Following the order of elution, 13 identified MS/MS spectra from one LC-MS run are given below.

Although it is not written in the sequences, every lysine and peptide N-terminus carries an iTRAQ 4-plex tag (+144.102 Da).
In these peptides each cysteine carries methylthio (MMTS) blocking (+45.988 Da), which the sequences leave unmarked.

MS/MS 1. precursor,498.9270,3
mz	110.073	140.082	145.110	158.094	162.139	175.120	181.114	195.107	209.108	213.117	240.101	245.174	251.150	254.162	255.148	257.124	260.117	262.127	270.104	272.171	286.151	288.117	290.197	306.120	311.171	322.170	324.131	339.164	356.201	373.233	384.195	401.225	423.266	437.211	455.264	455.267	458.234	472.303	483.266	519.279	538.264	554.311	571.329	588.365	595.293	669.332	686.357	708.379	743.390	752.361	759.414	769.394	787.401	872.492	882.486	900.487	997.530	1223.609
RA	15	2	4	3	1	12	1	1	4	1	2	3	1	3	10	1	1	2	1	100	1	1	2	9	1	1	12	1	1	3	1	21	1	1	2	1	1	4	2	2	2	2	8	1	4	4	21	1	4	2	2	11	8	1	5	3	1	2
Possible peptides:
1. QQVADTIHADPR [confident]
Elemental formula: C60[13C]3H103N20[15N]O21; Theoretical neutral mass: 1493.7708 Da; Matched intensity: 81%; Bond coverage: 8 of 11
Peak identities: 110.07 is imm. H | 145.11 is cleaved tag | 158.09 is y(1)-NH3 | 175.12 is y(1) | 245.17 is a(1) | 251.15 is internal IH | 254.16 is y(2)-H2O | 272.17 is y(2) | 288.12 is internal ADT | 324.13 is internal HAD | 373.23 is a(2) | 384.20 is b(2)-NH3 | 401.23 is b(2) | 437.21 is internal IHAD | 458.23 is y(4) | 472.30 is a(3) | 483.27 is b(3)-NH3 | 519.28 is b(8)(2+) | 571.33 is b(4) | 595.29 is y(5) | 669.33 is b(5)-NH3 | 686.36 is b(5) | 708.38 is y(6) | 759.41 is a(6) | 769.39 is b(6)-H2O | 787.40 is b(6) | 872.49 is a(7) | 882.49 is b(7)-H2O | 900.49 is b(7) | 1223.61 is b(10)

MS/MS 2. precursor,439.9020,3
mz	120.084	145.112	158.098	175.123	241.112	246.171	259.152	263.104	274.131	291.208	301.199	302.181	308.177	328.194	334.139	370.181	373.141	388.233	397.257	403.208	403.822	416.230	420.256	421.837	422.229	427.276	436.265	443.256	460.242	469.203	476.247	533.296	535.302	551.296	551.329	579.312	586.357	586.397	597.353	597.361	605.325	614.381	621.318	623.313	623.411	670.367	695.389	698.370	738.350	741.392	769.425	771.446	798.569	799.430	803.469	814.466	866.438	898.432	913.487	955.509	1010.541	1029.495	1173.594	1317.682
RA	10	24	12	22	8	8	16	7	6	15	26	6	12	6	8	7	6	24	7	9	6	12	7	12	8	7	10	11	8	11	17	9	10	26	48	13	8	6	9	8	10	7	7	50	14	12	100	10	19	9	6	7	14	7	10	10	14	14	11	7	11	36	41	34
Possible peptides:
1. YKDFAETR [confident]
Elemental formula: C54[13C]6H92N14[15N]2O17; Theoretical neutral mass: 1316.6968 Da; Matched intensity: 25%; Bond coverage: 5 of 7
Peak identities: 308.18 is b(1) | 334.14 is internal DFA | 476.25 is y(4) | 535.30 is internal KDF | 623.31 is y(5) | 695.39 is b(3) | 738.35 is y(6) | 913.49 is b(5) | 1010.54 is y(7)

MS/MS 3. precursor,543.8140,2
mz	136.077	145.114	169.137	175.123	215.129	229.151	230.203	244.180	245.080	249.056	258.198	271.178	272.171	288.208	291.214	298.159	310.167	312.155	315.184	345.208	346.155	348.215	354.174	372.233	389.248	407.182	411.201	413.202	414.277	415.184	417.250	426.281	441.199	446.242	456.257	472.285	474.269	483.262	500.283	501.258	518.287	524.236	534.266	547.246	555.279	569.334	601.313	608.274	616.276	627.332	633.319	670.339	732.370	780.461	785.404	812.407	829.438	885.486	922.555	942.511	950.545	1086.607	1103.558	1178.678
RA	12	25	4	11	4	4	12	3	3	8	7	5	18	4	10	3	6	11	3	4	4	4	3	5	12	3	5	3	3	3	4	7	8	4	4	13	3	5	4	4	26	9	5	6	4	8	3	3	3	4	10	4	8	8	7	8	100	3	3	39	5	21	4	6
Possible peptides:
1. LPVDETIR [confident]
Elemental formula: C45[13C]3H83N12[15N]O15; Theoretical neutral mass: 1085.6203 Da; Matched intensity: 37%; Bond coverage: 5 of 7
Peak identities: 258.20 is b(1) | 271.18 is y(2)-NH3 | 288.21 is y(2) | 312.16 is internal PVD | 389.25 is y(3) | 441.20 is internal PVDE | 500.28 is y(4)-H2O | 501.26 is y(4)-NH3 | 518.29 is y(4) | 569.33 is b(4) | 633.32 is y(5) | 812.41 is y(7)-NH3 | 829.44 is y(7)

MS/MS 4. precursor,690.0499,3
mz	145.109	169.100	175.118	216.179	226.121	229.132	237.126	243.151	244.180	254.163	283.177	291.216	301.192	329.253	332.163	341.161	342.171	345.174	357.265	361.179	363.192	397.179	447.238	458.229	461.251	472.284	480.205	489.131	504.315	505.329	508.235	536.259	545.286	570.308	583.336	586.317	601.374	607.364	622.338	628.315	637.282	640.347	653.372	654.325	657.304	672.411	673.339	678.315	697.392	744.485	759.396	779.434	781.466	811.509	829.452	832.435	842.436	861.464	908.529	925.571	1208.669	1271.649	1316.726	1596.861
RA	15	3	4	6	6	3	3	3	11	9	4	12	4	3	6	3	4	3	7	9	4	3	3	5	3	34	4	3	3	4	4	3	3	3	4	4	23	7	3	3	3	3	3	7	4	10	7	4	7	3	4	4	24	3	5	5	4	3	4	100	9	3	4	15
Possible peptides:
1. VIDPAGYPADPRAPGGVK [confident]
Elemental formula: C88[13C]6H150N24[15N]2O26; Theoretical neutral mass: 2067.1357 Da; Matched intensity: 55%; Bond coverage: 9 of 17
Peak identities: 145.11 is cleaved tag | 216.18 is a(1) | 244.18 is b(1) | 291.22 is y(1) | 301.19 is y(5)(2+) | 357.27 is b(2) | 472.28 is b(3) | 601.37 is y(5) | 672.41 is y(6) | 697.39 is b(6) | 842.44 is b(7)-H2O | 908.53 is y(8)-NH3 | 925.57 is y(8) | 1208.67 is y(11) | 1596.86 is y(15)

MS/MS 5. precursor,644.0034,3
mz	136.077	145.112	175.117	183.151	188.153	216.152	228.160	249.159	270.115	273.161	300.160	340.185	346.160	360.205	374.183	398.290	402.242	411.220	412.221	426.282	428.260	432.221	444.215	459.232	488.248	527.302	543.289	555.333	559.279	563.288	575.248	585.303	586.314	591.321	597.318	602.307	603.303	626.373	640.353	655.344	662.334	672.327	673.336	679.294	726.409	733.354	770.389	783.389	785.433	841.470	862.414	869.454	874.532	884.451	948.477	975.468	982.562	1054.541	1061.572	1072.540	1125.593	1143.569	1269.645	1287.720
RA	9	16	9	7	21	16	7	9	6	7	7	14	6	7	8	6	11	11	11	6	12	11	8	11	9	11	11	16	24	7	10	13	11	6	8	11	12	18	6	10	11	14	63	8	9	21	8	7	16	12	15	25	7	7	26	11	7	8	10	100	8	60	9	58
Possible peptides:
1. QANSGAPVIYLSPQGQR [confident]
Elemental formula: C81[13C]3H136N25[15N]O26; Theoretical neutral mass: 1929.0190 Da; Matched intensity: 23%; Bond coverage: 10 of 16
Peak identities: 136.08 is imm. Y | 175.12 is y(1) | 360.21 is y(3) | 488.25 is y(4) | 585.30 is y(5) | 602.31 is b(5) | 673.34 is b(6) | 770.39 is b(7) | 785.43 is y(7) | 869.45 is b(8) | 948.48 is y(8) | 982.56 is b(9) | 1061.57 is y(9)

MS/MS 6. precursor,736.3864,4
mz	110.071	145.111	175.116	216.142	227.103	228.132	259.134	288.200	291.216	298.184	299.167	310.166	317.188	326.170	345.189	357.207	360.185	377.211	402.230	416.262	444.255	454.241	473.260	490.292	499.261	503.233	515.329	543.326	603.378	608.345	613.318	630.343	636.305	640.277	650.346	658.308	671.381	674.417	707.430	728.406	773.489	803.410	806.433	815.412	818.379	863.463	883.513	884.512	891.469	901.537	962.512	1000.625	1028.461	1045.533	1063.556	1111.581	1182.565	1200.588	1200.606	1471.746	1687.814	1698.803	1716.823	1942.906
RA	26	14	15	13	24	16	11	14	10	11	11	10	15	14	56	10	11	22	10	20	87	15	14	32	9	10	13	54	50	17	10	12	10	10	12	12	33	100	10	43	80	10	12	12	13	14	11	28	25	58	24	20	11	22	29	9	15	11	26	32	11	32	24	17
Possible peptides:
1. AEVVQGYATHVGDTGSPEVQVALLTTR [confident]
Elemental formula: C125[13C]3H208N35[15N]O43; Theoretical neutral mass: 2941.5267 Da; Matched intensity: 77%; Bond coverage: 21 of 26
Peak identities: 110.07 is imm. H | 145.11 is cleaved tag | 175.12 is y(1) | 227.10 is internal PE | 228.13 is internal VQ | 317.19 is a(2) | 326.17 is internal PEV | 345.19 is b(2) | 360.19 is y(3)-NH3 | 377.21 is y(3) | 416.26 is a(3) | 444.26 is b(3) | 490.29 is y(4) | 515.33 is a(4) | 543.33 is b(4) | 603.38 is y(5) | 650.35 is b(11)(2+) | 671.38 is b(5) | 674.42 is y(6) | 728.41 is b(6) | 773.49 is y(7) | 815.41 is b(15)(2+) | 863.46 is y(17)-NH3(2+) | 884.51 is y(8)-NH3 | 891.47 is b(7) | 901.54 is y(8) | 962.51 is b(8) | 1000.63 is y(9) | 1045.53 is b(9)-H2O | 1063.56 is b(9) | 1200.61 is b(10) | 1471.75 is b(13) | 1698.80 is b(16)-H2O | 1716.82 is b(16) | 1942.91 is b(18)

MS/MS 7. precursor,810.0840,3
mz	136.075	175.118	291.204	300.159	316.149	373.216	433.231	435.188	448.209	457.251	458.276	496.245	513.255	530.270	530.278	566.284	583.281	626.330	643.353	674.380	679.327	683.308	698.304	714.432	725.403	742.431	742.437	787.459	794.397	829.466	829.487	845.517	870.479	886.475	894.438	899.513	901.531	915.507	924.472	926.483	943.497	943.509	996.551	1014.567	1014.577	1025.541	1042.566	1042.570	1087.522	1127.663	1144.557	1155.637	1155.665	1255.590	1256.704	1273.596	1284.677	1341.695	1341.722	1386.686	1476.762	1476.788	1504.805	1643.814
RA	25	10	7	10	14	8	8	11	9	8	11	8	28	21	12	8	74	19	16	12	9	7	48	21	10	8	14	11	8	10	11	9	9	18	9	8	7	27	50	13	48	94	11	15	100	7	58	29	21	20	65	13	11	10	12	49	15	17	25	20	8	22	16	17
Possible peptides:
1. NRDIVSGGVLEGYILDSYSAR [confident]
Elemental formula: C103[13C]3H170N29[15N]O35; Theoretical neutral mass: 2427.2516 Da; Matched intensity: 70%; Bond coverage: 15 of 20
Peak identities: 136.08 is imm. Y | 175.12 is y(1) | 316.15 is internal LDS | 496.25 is y(4) | 513.26 is b(3)-NH3 | 530.28 is b(3) | 583.28 is y(5) | 626.33 is b(4)-NH3 | 643.35 is b(4) | 698.30 is y(6) | 714.43 is a(5) | 725.40 is b(5)-NH3 | 742.43 is b(5) | 829.47 is b(6) | 886.48 is b(7) | 915.51 is a(8) | 924.47 is y(8) | 926.48 is b(8)-NH3 | 943.51 is b(8) | 1014.58 is a(9) | 1025.54 is b(9)-NH3 | 1042.57 is b(9) | 1087.52 is y(9) | 1127.66 is a(10) | 1144.56 is y(10) | 1155.67 is b(10) | 1255.59 is y(11)-H2O | 1256.70 is a(11) | 1273.60 is y(11) | 1284.68 is b(11) | 1341.72 is b(12) | 1386.69 is y(12) | 1476.79 is a(13) | 1504.81 is b(13)

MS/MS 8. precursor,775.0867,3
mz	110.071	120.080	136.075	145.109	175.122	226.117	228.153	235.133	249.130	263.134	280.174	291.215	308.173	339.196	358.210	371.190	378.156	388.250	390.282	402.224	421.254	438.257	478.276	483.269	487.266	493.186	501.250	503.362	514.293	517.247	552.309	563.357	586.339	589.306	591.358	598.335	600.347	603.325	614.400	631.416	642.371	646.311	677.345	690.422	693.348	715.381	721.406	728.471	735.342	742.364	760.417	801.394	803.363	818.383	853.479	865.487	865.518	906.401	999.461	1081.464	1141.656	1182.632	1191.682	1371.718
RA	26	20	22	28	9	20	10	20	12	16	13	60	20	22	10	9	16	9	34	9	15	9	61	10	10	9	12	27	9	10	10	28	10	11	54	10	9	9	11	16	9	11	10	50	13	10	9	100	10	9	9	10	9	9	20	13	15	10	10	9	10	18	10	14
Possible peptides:
1. YLGIVYVDDFEHPQLVK [confident]
Elemental formula: C105[13C]6H167N23[15N]2O29; Theoretical neutral mass: 2322.2504 Da; Matched intensity: 59%; Bond coverage: 14 of 16
Peak identities: 110.07 is imm. H | 120.08 is imm. F | 136.08 is imm. Y | 145.11 is cleaved tag | 226.12 is internal PQ | 280.17 is a(1) | 291.22 is y(1) | 308.17 is b(1) | 390.28 is y(2) | 421.25 is b(2) | 478.28 is b(3) | 503.36 is y(3) | 591.36 is b(4) | 614.40 is y(4)-NH3 | 631.42 is y(4) | 677.35 is y(10)-H2O(2+) | 690.42 is b(5) | 728.47 is y(5) | 853.48 is b(6) | 865.52 is y(6) | 1141.66 is y(8) | 1182.63 is b(9) | 1371.72 is y(10)

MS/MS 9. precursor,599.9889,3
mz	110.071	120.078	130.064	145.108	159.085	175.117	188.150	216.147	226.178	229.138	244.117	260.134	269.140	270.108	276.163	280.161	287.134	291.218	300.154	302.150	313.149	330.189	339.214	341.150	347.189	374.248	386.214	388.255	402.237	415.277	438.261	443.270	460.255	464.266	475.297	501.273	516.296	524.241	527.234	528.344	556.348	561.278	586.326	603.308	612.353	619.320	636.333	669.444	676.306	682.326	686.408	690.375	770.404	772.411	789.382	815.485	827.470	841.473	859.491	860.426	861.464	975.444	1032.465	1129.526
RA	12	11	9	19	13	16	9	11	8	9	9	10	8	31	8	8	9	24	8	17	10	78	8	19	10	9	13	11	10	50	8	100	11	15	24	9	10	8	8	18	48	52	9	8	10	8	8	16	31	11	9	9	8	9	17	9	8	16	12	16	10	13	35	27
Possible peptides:
1. ANILLPGDALDWAER [confident]
Elemental formula: C78[13C]3H128N21[15N]O24; Theoretical neutral mass: 1796.9543 Da; Matched intensity: 55%; Bond coverage: 12 of 14
Peak identities: 145.11 is cleaved tag | 175.12 is y(1) | 188.15 is a(1) | 216.15 is b(1) | 270.11 is internal PGD | 287.13 is y(2)-NH3 | 300.15 is internal DAL | 330.19 is b(2) | 415.28 is a(3) | 443.27 is b(3) | 556.35 is b(4) | 561.28 is y(4) | 669.44 is b(5) | 676.31 is y(5) | 789.38 is y(6) | 860.43 is y(7) | 975.44 is y(8) | 1032.47 is y(9) | 1129.53 is y(10)

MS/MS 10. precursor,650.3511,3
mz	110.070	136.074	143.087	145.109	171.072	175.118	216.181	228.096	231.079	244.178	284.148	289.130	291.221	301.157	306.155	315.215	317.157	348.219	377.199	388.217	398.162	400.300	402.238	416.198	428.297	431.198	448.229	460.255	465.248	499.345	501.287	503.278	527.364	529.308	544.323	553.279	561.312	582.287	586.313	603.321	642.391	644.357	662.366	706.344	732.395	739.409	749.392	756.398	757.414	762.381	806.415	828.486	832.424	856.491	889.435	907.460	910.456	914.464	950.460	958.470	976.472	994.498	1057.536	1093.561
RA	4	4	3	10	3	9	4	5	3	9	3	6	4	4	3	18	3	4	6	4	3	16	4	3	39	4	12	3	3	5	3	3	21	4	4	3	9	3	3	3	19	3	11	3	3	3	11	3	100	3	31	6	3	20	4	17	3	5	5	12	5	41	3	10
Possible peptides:
1. VALVDDVVSTGSTLAAMR [confident]
Elemental formula: C80[13C]3H145N22[15N]O28S; Theoretical neutral mass: 1948.0421 Da; Matched intensity: 76%; Bond coverage: 17 of 17
Peak identities: 145.11 is cleaved tag | 175.12 is y(1) | 216.18 is a(1) | 244.18 is b(1) | 289.13 is y(2)-NH3 | 306.16 is y(2) | 315.22 is b(2) | 377.20 is y(3) | 400.30 is a(3) | 428.30 is b(3) | 431.20 is y(4)-NH3 | 448.23 is y(4) | 527.36 is b(4) | 561.31 is y(5) | 642.39 is b(5) | 644.36 is precursor-H2O(3+) | 662.37 is y(6) | 739.41 is b(6)-H2O | 749.39 is y(7) | 757.41 is b(6) | 806.42 is y(8) | 828.49 is a(7) | 856.49 is b(7) | 889.44 is y(9)-H2O | 907.46 is y(9) | 976.47 is y(10)-H2O | 994.50 is y(10) | 1093.56 is y(11)

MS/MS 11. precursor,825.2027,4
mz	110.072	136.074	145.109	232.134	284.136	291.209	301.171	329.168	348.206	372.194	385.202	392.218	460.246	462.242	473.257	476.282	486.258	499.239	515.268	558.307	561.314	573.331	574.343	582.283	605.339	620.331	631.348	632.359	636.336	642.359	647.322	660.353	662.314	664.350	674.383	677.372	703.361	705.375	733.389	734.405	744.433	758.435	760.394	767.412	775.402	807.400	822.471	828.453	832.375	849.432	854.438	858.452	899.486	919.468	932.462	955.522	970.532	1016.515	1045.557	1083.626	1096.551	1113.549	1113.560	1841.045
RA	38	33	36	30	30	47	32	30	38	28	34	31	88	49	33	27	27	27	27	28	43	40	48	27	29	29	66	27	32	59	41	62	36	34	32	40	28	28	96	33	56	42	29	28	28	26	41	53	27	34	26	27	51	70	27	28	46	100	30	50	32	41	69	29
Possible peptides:
1. SLDLSPAAALPGVHAVLTVVEPPADGASMVLR [fairly confident]
Elemental formula: C144[13C]3H245N38[15N]O44S; Theoretical neutral mass: 3296.7924 Da; Matched intensity: 43%; Bond coverage: 14 of 31
Peak identities: 110.07 is imm. H | 145.11 is cleaved tag | 460.25 is b(3) | 462.24 is internal PGVHA | 561.31 is internal PGVHAV | 573.33 is b(4) | 605.34 is y(5) | 642.36 is b(5)-H2O | 660.35 is b(5) | 733.39 is y(7) | 767.41 is y(31)(4+) | 822.47 is b(16)(2+) | 828.45 is b(7) | 899.49 is b(8) | 919.47 is y(9) | 970.53 is b(9) | 1016.52 is y(10) | 1083.63 is b(10) | 1096.55 is y(11)-NH3 | 1113.56 is y(11)

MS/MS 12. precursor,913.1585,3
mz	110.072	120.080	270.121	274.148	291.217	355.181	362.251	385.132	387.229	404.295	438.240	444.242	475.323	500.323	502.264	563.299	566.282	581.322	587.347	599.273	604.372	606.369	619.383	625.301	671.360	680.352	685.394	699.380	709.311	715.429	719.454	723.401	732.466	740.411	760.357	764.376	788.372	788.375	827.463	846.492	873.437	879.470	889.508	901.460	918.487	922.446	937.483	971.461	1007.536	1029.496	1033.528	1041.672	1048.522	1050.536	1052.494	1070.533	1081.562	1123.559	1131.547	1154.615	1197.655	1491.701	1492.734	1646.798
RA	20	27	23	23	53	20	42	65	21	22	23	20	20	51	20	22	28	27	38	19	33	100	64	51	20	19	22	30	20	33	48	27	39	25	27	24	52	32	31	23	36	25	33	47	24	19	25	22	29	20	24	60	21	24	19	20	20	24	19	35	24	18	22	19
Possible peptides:
1. VEHDYIFTLDDATLAGLLPFAK [fairly confident]
Elemental formula: C123[13C]6H197N27[15N]2O36; Theoretical neutral mass: 2736.4618 Da; Matched intensity: 29%; Bond coverage: 9 of 21
Peak identities: 110.07 is imm. H | 120.08 is imm. F | 291.22 is y(1) | 362.25 is y(2) | 566.28 is b(8)-H2O(2+) | 606.37 is y(4) | 625.30 is b(4) | 680.35 is b(10)-H2O(2+) | 719.45 is y(5) | 788.37 is b(5) | 901.46 is b(6) | 1048.52 is b(7) | 1131.55 is b(8)-H2O | 1492.73 is b(11) | 1646.80 is b(13)-H2O

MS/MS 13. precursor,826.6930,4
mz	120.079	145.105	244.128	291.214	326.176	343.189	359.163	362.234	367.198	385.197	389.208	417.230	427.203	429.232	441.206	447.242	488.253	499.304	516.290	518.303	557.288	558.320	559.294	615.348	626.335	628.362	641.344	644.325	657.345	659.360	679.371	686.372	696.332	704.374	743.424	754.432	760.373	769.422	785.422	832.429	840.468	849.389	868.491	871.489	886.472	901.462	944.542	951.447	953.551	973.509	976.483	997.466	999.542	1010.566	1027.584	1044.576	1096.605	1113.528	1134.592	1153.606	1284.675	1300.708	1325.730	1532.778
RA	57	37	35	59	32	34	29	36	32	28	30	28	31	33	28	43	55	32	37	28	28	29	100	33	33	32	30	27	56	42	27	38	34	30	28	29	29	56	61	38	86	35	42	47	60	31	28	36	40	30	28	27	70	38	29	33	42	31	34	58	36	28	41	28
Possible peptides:
1. TGNAAPLAIGFTLVMAVTFMGPLTGASLNPAR [fairly confident]
Elemental formula: C146[13C]3H243N38[15N]O41S2; Theoretical neutral mass: 3302.7641 Da; Matched intensity: 33%; Bond coverage: 13 of 31
Peak identities: 120.08 is imm. F | 326.18 is y(3)-NH3 | 488.25 is b(4) | 559.29 is b(5) | 769.42 is b(7) | 785.42 is y(8) | 840.47 is b(8) | 886.47 is y(9) | 953.55 is b(9) | 999.54 is y(10) | 1010.57 is b(10) | 1096.61 is y(11) | 1153.61 is y(12) | 1284.68 is y(13) | 1532.78 is y(15)

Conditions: The sample material stems from Acidithiobacillus ferrooxidans ATCC 53993. The study asks how the biomining acidophile Acidithiobacillus ferrooxidans ATCC 53993 copes with high cadmium concentrations. Cells grown without cadmium, cells adapted to 100 mM CdSO4 and cells given a 60 min shock in 75 mM CdSO4 were compared by iTRAQ 4-plex quantitative proteomics. The three labelled samples were pooled into one mix, which was injected three times as technical replicates. Cells washed, sonicated; proteins precipitated, reduced (TCEP), alkylated (MMTS), trypsin-digested, iTRAQ 4-plex labelled (114 control, 115 adapted 100 mM CdSO4, 116 75 mM CdSO4 shock), pooled; nanoLC C18 250 min gradient, TripleTOF 5600 IDA. Experimental condition: strain: ATCC 53993; material: cells; itraq mix: control (114), adapted to 100 mM CdSO4 (115), 60 min shock in 75 mM CdSO4 (116). The proteins had been digested by trypsin. Instrument: TripleTOF 5600.